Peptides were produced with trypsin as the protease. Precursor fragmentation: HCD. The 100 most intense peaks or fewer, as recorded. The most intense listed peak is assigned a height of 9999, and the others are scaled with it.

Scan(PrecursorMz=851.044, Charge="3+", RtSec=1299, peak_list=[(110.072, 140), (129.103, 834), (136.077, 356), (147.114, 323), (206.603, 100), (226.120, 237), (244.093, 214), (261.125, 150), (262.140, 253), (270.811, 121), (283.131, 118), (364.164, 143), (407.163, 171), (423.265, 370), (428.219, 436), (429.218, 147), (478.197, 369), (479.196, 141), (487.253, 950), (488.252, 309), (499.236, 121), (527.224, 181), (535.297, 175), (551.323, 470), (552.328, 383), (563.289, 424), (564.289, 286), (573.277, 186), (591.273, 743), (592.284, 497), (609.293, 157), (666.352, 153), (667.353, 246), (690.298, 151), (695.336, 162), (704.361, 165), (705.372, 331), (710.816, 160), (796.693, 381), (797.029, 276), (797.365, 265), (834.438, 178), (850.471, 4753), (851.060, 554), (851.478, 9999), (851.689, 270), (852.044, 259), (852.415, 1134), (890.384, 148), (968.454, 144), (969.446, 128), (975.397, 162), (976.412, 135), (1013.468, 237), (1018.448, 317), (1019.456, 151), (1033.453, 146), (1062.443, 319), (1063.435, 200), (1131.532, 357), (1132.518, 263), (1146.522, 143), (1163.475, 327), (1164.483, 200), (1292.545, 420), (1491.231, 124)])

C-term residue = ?
Lysine, written K.

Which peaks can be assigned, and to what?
{"110.072": "imm. H", "129.103": "y1-H2O", "136.077": "imm. Y", "147.114": "y1", "261.125": "b2", "262.140": "y2", "364.164": "y6-H2O²⁺", "487.253": "y4", "488.252": "y4 iso1", "499.236": "a4", "527.224": "b4", "690.298": "b5", "710.816": "y12²⁺", "796.693": "y20³⁺", "797.029": "y20³⁺ iso1", "797.365": "y20³⁺ iso2", "890.384": "b7", "975.397": "y8", "1018.448": "b8", "1019.456": "b8 iso1", "1062.443": "y9", "1131.532": "b9", "1163.475": "y10", "1164.483": "y10 iso1", "1292.545": "y11"}

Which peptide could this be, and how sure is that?
  YPEHYAEQLKETSDDEEPQDK 99%